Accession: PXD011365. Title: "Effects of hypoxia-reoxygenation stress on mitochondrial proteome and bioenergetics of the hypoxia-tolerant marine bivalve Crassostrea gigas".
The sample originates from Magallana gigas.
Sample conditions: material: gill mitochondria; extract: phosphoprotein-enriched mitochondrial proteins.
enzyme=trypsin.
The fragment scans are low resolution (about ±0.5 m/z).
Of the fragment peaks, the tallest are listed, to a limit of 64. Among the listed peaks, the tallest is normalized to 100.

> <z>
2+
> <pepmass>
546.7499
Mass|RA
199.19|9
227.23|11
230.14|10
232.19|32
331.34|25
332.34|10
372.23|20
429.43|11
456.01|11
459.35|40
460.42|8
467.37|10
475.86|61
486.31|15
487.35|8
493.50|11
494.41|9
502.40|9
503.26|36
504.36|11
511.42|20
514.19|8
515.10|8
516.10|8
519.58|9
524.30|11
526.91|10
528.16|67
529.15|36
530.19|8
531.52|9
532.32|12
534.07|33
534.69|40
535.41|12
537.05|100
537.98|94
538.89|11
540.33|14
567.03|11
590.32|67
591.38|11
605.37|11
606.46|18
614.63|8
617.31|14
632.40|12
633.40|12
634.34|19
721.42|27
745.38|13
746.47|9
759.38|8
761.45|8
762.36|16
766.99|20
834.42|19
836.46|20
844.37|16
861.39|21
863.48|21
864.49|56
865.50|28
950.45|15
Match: AANDMMQVGR
Est. probability: 99%
Error: +0.0 ppm
Bonds covered: 8 of 9
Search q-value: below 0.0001
Order not fixed by the main ion series: G9-R10
Assignments:
* 590.32 = y5
* 475.86 = y8^2
* 459.35 = y4
* 503.26 = b5
* 232.19 = y2
* 721.42 = y6
* 331.34 = y3
* 861.39 = b8
* 836.46 = y7
* 511.42 = y9^2
* 372.23 = b4
* 634.34 = b6
* 844.37 = b8-NH3
* 762.36 = b7
* 950.45 = y8
* 617.31 = b6-NH3
* 745.38 = b7-NH3
* 591.38 = y5 13C
* 504.36 = b5 13C
* 460.42 = y4 13C